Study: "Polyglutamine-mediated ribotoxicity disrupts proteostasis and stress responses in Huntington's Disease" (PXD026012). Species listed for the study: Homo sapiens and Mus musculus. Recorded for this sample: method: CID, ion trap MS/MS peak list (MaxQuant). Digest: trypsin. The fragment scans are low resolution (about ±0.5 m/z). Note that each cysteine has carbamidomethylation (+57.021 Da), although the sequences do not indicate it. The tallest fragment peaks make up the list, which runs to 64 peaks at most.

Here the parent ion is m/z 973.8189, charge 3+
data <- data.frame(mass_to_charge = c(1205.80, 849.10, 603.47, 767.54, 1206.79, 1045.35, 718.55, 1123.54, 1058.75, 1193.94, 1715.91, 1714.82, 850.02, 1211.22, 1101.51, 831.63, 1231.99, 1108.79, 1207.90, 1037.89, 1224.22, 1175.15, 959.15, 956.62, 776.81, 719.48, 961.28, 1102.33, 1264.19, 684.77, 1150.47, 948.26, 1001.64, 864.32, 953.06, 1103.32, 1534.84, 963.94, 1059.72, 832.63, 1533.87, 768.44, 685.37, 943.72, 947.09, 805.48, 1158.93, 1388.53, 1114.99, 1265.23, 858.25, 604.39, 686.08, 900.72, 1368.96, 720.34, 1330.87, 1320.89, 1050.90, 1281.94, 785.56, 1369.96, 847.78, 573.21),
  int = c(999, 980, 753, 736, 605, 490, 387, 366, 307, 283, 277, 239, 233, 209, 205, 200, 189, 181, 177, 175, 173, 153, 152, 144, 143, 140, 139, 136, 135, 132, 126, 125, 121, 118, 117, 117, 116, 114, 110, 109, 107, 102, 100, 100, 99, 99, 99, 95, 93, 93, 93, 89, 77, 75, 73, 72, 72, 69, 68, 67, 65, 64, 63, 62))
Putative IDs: not identified
Observed mass: 2918.435 Da